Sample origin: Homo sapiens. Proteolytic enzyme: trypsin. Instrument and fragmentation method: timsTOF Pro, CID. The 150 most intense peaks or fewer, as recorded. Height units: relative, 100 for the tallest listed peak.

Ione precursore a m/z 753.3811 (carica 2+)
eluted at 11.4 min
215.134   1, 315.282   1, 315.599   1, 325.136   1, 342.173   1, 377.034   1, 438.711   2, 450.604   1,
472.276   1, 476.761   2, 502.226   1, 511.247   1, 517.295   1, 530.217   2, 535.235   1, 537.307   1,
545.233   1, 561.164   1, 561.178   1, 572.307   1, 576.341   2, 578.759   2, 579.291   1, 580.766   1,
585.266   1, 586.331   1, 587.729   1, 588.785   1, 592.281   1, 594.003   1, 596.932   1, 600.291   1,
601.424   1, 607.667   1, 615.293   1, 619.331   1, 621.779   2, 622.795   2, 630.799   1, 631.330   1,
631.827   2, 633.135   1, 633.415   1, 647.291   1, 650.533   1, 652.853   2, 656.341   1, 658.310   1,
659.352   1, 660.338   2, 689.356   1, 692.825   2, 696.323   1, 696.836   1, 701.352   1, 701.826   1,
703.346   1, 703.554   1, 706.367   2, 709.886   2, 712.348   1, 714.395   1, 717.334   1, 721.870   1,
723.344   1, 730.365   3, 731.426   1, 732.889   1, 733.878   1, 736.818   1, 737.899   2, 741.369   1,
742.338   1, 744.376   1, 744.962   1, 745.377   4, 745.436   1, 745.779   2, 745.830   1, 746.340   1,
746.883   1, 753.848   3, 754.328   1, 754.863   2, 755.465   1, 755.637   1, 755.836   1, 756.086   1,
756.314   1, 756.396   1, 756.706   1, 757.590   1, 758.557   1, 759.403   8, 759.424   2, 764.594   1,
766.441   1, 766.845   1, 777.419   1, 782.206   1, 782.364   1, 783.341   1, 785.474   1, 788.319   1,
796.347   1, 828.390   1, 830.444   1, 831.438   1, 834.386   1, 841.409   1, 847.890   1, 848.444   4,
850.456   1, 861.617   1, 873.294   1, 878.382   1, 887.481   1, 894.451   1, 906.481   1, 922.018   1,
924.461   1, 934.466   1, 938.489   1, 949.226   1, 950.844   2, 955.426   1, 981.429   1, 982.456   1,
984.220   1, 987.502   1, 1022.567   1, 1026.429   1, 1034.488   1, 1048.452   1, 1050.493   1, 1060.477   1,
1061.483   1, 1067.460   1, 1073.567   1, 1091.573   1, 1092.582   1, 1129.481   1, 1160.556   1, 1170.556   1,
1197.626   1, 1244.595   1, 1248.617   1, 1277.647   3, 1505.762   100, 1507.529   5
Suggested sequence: none found